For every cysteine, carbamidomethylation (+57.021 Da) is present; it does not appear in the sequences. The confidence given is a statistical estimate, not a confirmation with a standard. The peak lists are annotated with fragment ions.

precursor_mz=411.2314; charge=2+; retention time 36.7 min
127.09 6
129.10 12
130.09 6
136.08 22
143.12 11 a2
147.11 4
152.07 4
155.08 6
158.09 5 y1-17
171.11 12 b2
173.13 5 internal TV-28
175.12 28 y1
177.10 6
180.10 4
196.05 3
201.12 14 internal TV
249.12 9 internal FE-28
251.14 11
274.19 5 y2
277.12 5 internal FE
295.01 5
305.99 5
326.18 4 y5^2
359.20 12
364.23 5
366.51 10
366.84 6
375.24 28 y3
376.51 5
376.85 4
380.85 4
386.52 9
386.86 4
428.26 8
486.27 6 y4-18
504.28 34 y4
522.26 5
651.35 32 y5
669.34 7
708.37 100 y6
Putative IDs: {"LGFETVR": 0.99}
Formula: C37H60N10O11; Monoisotopic mass: 820.4443 Da; Share of listed intensity explained: 63%; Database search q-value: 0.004; Protein: Beta-crystallin A4 (CRYBA4, P53673); Position in protein: 39-45; Protein's organism: Homo sapiens; Order not shown by the fragments: none

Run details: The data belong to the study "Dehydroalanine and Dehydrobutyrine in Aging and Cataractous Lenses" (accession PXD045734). Species sampled: Homo sapiens. Recorded for this sample: material: lens fiber cells; extract: urea-insoluble fraction; lens region: inner nucleus. Protein cleavage by trypsin. How were the spectra acquired? On Q Exactive, using HCD.